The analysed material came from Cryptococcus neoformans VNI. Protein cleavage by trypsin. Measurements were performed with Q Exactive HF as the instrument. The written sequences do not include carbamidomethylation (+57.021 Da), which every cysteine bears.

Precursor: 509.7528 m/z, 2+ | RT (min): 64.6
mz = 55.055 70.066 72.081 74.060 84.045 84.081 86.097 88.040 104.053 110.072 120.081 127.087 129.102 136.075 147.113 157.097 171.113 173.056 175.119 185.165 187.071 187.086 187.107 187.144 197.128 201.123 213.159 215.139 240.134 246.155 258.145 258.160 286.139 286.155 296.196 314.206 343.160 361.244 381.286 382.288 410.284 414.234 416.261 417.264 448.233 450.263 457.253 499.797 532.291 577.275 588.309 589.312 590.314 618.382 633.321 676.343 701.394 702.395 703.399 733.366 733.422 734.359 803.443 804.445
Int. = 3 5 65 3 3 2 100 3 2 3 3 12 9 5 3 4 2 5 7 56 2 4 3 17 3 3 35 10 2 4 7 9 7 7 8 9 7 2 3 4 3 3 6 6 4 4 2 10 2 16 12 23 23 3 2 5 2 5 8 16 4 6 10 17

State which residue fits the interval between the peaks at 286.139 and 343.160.
The match is glycine (G): gap 57.021, residue mass 57.021.

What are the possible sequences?
- DGLGVECLR 99%

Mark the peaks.
immonium V (72.081), immonium E-18 (84.045), immonium L/I (86.097), a1 (88.040), b2 (173.056), y1 (175.119), a3 (258.145), b3 (286.139), b4 (343.160), y3 (448.233), y4 (577.275), y5 (676.343), y6 (733.366)

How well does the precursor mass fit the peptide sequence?
Error -0.3 ppm vs. calculated m/z 509.7529.

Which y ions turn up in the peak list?
y1, y3, y4, y5 and y6.

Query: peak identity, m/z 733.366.
m/z 733.366 represents y6, namely the last 6 residues (GVECLR), charge 1+.

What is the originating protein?
Acetyl-CoA carboxylase/biotin carboxylase (CNAG_05759, J9VTZ1), residues 1698 to 1706.